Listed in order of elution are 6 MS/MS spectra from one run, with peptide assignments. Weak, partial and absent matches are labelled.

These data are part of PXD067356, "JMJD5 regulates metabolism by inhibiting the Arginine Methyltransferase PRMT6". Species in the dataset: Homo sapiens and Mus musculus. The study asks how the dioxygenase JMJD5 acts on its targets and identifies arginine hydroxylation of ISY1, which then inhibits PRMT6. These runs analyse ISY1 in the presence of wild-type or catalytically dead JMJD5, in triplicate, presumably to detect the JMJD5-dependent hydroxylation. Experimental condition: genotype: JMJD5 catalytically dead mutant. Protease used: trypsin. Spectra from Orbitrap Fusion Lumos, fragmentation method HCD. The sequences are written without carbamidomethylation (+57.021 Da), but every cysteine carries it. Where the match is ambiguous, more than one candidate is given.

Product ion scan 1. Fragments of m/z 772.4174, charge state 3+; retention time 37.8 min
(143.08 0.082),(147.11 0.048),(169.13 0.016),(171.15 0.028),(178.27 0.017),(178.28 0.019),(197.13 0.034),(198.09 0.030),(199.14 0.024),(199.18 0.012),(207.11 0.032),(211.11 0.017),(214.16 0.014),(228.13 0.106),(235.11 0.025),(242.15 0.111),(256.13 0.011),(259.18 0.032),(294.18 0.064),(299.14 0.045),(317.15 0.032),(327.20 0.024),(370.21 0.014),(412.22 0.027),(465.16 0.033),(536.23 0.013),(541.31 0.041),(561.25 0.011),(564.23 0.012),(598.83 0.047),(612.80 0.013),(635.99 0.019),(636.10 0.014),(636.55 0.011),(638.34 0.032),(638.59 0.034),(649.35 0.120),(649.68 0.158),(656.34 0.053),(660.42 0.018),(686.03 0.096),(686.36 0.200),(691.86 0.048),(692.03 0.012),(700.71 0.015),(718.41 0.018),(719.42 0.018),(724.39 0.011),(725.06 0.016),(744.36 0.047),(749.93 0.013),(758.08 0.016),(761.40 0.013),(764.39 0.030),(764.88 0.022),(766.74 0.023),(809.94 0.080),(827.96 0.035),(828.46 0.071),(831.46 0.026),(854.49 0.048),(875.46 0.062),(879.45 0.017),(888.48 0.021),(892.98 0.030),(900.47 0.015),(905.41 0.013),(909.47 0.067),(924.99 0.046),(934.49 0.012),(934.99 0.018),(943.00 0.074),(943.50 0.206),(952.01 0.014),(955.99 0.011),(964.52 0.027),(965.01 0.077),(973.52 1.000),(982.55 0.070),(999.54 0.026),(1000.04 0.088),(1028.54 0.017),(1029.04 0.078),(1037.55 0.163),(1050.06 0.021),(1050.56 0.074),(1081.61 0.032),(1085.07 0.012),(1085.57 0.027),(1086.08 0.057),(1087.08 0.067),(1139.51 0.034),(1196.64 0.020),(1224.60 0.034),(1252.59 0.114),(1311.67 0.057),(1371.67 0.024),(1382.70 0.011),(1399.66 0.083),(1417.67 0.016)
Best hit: [+43.0058]-VVQPVMPTSLRMTRSATQAAK
How sure: toss-up
Assigned peaks:
973.52 y18^2+
686.36 int PTSLRM
1037.55 y19^2+
649.68 y18^3+ iso1
649.35 y18^3+
242.15 b2
143.08 b1
809.94 y15^2+
1029.04 y19-17^2+
965.01 y18-17^2+
1087.08 y20^2+
875.46 y16^2+
1086.08 b20^2+ iso2
147.11 y1
924.99 y17^2+
964.52 y18-18^2+
1085.57 b20^2+ iso1
766.74 parent-17^3+
1028.54 y19-18^2+
725.06 y20^3+
370.21 b3
214.16 a2
1085.07 b20^2+
692.03 y19^3+

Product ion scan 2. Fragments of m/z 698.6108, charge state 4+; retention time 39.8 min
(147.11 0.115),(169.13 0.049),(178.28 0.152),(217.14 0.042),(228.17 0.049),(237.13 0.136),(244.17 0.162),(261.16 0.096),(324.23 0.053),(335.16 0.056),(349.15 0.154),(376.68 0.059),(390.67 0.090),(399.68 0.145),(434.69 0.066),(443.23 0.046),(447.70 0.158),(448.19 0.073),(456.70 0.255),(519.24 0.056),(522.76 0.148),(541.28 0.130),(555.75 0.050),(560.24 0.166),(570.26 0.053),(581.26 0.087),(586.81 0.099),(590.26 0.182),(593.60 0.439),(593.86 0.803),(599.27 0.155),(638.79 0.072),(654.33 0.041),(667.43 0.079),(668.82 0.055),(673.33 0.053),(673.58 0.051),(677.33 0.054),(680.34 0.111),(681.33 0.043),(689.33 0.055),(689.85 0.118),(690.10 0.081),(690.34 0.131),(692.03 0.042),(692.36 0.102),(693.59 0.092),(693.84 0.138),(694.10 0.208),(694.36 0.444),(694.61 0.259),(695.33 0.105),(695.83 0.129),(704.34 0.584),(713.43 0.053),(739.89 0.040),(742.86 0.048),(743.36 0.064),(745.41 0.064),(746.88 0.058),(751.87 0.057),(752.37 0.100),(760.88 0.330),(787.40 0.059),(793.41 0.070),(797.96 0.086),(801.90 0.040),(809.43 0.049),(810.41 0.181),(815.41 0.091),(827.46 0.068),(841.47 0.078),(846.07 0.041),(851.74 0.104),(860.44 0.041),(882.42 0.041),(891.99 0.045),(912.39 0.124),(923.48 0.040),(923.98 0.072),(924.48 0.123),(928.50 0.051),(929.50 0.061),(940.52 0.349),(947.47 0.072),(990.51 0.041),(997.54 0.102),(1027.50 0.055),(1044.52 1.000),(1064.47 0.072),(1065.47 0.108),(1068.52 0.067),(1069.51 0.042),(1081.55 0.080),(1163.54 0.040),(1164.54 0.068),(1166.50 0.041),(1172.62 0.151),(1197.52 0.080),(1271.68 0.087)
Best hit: [+43.0058]-RTGSDHTNPTSPLLVKPSDLLEENK
How sure: long shot
Assigned peaks:
1044.52 y9
704.34 b13^2+
694.36 parent-17^4+
940.52 y17^2+
760.88 b14^2+
694.61 parent-17^4+ iso1
456.70 b8^2+
590.26 b11-18^2+
810.41 b15^2+
560.24 b5
447.70 b8-18^2+
599.27 b11^2+
349.15 b6^2+
1172.62 y10
522.76 y9^2+
399.68 b7^2+
695.83 b13-17^2+
912.39 b8
147.11 y1
695.33 b13-18^2+
997.54 y18^2+
752.37 b14-17^2+
586.81 y10^2+
261.16 y2
390.67 b7-18^2+
1271.68 y11
797.96 y14^2+
1197.52 b11
841.47 y15^2+
448.19 b8-17^2+
638.79 b12-18^2+
947.47 y8
745.41 y6
751.87 b14-18^2+
519.24 y4
1027.50 y9-17
324.23 int PLL
555.75 b10^2+
228.17 int VK
891.99 y16^2+
860.44 y7
801.90 b15-17^2+

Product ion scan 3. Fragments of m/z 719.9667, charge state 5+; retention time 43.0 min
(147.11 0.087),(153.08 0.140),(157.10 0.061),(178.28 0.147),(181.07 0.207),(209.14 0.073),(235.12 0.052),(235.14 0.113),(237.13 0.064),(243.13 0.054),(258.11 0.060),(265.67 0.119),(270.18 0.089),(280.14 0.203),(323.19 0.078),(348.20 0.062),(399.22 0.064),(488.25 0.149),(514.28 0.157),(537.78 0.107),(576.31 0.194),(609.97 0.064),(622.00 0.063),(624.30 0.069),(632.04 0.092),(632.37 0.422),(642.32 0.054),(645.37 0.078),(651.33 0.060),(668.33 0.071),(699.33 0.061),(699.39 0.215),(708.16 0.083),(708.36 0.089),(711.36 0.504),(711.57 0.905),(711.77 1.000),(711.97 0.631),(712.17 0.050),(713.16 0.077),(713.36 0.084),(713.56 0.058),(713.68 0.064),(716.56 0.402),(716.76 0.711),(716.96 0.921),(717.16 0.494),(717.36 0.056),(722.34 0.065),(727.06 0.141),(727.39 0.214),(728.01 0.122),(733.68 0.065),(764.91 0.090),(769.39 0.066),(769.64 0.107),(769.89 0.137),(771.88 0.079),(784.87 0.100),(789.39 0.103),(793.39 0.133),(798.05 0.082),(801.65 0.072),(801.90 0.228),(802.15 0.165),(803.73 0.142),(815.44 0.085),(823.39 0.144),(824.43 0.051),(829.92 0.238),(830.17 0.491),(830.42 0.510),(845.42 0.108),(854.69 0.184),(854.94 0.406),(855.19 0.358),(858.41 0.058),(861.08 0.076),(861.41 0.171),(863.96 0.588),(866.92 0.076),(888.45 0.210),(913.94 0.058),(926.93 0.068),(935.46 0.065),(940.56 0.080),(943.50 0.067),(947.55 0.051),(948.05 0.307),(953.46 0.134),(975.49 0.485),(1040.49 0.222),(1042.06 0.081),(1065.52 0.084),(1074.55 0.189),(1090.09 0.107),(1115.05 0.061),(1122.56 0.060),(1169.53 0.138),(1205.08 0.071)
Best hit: [+43.0058]-HVLEGHDRGVNWAAFHPTMPLIVSGADDRQVK
How sure: very likely
Assigned peaks:
716.96 parent-17^5+ iso2
716.76 parent-17^5+ iso1
863.96 y16^2+
717.16 parent-17^5+ iso3
975.49 y9
716.56 parent-17^5+
699.39 y13^2+
888.45 y8
181.07 b1
280.14 b2
576.31 y16^3+
1074.55 y10
488.25 y9^2+
803.73 b21^3+
153.08 a1
793.39 b14^2+
265.67 y4^2+
537.78 y10^2+
784.87 b14-17^2+
764.91 y14^2+
147.11 y1
815.44 y15^2+
645.37 y5
323.19 y5^2+
866.92 b15^2+
1205.08 b21^2+
926.93 b16-17^2+
733.68 b19^3+
935.46 b16^2+
722.34 b12^2+
399.22 int VLEG
622.00 y17^3+
858.41 b15-17^2+

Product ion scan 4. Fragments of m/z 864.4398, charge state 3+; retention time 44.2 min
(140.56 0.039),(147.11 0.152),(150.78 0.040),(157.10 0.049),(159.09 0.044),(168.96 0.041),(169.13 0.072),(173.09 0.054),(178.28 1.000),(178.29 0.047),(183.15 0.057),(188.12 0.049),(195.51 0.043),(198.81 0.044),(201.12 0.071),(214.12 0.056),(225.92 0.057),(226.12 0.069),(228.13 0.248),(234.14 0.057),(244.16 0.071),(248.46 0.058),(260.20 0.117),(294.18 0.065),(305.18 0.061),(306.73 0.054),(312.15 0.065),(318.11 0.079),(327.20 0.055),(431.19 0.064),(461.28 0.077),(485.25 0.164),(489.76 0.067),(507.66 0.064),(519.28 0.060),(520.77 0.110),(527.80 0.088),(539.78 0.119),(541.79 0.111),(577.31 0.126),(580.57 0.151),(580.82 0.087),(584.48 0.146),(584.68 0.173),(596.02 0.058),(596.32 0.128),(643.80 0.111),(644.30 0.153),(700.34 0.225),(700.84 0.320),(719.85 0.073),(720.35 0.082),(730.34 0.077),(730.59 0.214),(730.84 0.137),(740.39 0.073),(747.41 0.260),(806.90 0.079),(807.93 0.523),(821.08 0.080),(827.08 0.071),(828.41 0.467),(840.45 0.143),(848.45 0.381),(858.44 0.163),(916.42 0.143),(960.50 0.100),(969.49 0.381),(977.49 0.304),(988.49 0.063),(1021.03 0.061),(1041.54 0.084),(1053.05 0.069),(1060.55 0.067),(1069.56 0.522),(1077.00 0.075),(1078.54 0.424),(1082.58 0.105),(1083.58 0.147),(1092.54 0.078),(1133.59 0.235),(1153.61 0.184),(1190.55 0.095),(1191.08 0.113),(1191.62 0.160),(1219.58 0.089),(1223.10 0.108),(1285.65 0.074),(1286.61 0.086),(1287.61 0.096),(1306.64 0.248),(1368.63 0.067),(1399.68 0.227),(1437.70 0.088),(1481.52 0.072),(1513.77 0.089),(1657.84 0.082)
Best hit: IPSARSLDEIAMDLTETGTQRASK picked at isotope +1
How sure: near certain
Assigned peaks:
1078.54 y10
848.45 y8
969.49 b9
700.84 b13^2+ iso1
977.49 y9
747.41 y7
1306.64 y12
1399.68 b13
700.34 b13^2+
1153.61 b11
485.25 b9^2+
858.44 parent-17^3+
1191.62 y11
147.11 y1
1083.58 b10 iso1
840.45 b8
596.32 y11^2+
577.31 b11^2+
539.78 y10^2+
541.79 b10^2+
1082.58 b10
1437.70 y13
318.11 int AMD
461.28 y4
431.19 int IAMD
305.18 y3
183.15 a2
234.14 y2

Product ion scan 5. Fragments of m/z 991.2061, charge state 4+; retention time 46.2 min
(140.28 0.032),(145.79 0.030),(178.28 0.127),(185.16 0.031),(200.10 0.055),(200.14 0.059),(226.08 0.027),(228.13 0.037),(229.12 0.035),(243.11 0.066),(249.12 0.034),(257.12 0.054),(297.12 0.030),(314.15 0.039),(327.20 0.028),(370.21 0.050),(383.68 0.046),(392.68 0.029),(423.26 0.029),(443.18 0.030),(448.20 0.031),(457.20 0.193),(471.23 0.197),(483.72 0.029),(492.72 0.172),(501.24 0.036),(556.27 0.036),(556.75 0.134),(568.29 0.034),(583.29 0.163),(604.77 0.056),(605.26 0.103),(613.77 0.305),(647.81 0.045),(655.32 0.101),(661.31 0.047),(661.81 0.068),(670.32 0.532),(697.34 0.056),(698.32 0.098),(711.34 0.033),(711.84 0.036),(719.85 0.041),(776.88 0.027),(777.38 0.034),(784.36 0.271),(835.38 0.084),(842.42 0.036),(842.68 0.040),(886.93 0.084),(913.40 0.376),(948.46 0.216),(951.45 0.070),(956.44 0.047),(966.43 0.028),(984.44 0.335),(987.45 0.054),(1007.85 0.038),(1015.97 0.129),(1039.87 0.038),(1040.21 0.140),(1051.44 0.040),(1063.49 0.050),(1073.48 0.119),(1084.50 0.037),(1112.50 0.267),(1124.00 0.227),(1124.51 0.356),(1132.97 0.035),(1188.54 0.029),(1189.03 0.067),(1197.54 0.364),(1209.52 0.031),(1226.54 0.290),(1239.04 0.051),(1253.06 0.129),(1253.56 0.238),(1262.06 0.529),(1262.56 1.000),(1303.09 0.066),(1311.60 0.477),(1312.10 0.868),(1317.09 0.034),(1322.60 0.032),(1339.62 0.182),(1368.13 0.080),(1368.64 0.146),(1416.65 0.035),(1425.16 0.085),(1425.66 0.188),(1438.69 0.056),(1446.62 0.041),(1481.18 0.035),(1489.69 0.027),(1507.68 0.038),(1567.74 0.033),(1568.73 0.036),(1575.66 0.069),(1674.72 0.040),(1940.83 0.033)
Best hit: ARENPSEEAQNLVEFTDEEGYGRYLDLHDCYLK picked at isotope +1
How sure: near certain
Assigned peaks:
1262.56 y20^2+ iso1
1312.10 b23^2+ iso1
670.32 b12^2+
1262.06 y20^2+
1311.60 b23^2+
913.40 b8
1197.54 y19^2+
1124.51 y18^2+ iso1
984.44 b9
613.77 b11^2+
1226.54 b11
784.36 b7
1112.50 b10
1253.56 y20-17^2+
1124.00 y18^2+
948.46 y7
471.23 b4
457.20 b8^2+
1425.66 y23^2+ iso1
1339.62 b12
492.72 b9^2+
583.29 y4
1368.64 y22^2+ iso1
556.75 b10^2+
1015.97 y16^2+
1253.06 y20-18^2+
1073.48 y17^2+
605.26 b11-17^2+
655.32 b6
698.32 y5
1425.16 y23^2+
835.38 y6
886.93 y14^2+
1368.13 y22^2+
951.45 y15^2+
661.81 b12-17^2+
1189.03 y19-17^2+
243.11 int QN
1303.09 b23-17^2+
200.14 int NL-28
1438.69 b13
604.77 b11-18^2+
200.10 int AQ
1063.49 y8
661.31 b12-18^2+
956.44 a9
383.68 b7-18^2+
719.85 b13^2+
314.15 int AQN
1084.50 a10
228.13 int NL
711.84 b13-17^2+ iso1
1568.73 b14 iso1
1416.65 y23-17^2+
229.12 int VE
249.12 int FT
777.38 y12^2+ iso1
568.29 b5
1567.74 b14
711.34 b13-17^2+
1322.60 b12-17
1209.52 b11-17
448.20 b8-18^2+
443.18 int PSEE
423.26 y3
483.72 b9-18^2+
1188.54 y19-18^2+
392.68 b7^2+
327.20 int NLV
966.43 b9-18
776.88 y12^2+

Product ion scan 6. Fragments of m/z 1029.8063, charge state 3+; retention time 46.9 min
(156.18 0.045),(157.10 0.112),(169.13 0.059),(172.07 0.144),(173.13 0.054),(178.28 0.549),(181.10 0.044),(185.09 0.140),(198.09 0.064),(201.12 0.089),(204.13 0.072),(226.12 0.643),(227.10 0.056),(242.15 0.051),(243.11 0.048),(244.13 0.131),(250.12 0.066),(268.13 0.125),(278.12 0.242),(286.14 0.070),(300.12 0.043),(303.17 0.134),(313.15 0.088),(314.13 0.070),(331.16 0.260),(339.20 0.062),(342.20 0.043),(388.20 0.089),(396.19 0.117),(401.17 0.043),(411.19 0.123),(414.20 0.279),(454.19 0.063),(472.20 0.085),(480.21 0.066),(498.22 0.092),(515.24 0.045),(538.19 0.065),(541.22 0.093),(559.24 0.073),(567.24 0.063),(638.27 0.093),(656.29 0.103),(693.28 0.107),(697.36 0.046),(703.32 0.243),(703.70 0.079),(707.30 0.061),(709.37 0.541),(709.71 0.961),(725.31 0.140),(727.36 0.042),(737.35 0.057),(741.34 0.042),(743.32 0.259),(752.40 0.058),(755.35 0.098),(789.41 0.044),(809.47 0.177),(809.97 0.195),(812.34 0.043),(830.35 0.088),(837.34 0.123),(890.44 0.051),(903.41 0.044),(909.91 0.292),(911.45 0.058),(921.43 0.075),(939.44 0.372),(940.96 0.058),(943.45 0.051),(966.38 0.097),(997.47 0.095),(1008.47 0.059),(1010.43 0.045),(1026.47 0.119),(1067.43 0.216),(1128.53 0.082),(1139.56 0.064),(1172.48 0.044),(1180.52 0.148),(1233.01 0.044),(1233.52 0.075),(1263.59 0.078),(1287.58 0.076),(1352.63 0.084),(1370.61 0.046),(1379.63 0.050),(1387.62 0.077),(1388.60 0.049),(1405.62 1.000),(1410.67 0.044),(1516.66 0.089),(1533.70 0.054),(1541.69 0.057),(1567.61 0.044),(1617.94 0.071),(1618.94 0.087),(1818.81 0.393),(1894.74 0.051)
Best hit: [+43.0058]-SLSPSPESSASPVPSTQPQLTEGSHFMCV
How sure: toss-up
Assigned peaks:
1405.62 y12
226.12 b2-18
1818.81 y16
909.91 y16^2+
414.20 int PSTQ
331.16 b3
703.32 y12^2+
278.12 y2
1067.43 y9
1180.52 y10
303.17 a3
244.13 b2
268.13 int PST-18
411.19 int PSPE
837.34 y7
693.28 y5
966.38 y8
498.22 int PSPES
1516.66 y13-17
313.15 b3-18
472.20 int PESSA
1387.62 y12-18
559.24 int PESSAS
314.13 int SPE
286.14 int PST
339.20 int PQL
1388.60 y12-17
1370.61 y26-17^2+
515.24 b5
401.17 int SPES
741.34 b7